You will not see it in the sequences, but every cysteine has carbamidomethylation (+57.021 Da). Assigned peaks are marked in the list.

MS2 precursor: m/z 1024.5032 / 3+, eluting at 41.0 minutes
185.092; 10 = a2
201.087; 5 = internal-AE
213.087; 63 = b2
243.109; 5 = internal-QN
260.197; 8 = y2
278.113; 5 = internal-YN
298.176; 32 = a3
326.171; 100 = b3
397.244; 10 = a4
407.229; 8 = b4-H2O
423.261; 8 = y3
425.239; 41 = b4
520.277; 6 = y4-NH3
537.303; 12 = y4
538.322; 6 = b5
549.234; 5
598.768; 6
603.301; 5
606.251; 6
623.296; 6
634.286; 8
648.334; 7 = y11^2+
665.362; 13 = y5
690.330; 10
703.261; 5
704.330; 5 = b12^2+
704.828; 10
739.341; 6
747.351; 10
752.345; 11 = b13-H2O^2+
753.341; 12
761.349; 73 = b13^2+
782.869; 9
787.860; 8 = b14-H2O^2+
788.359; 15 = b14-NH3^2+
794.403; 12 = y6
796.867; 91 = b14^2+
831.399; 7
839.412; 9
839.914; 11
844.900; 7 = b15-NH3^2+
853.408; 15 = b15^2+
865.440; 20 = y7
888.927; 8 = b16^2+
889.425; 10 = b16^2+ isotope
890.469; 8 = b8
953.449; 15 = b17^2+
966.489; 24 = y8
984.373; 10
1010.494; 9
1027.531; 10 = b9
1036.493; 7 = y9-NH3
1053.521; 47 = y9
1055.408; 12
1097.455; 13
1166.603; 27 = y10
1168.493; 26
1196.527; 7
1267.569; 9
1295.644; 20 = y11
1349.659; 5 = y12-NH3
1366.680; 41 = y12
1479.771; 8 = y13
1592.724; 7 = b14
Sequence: (+26)-EGLVLTNHHCGYNAIAELSTAEQNYLK
Est. probability: 0.90
Competing matches: none
Mods: an acetaldehyde adduct on the N-terminus
Precursor mass error: +1.9 ppm
Matched intensity: 80%
Backbone bonds with an ion: 20 of 26
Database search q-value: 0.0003
Observed mass: 3070.488 Da

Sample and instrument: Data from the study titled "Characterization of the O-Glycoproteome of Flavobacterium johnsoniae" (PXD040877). Taxonomy: Flavobacterium johnsoniae UW101. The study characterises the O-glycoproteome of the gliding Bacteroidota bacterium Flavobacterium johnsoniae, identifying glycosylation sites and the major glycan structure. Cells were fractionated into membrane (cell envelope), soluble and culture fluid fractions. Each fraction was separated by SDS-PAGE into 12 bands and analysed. The sample: strain: UW101; extract: SDS-PAGE gel bands, trypsin digest. Digest: trypsin. Spectra from Orbitrap Fusion Lumos.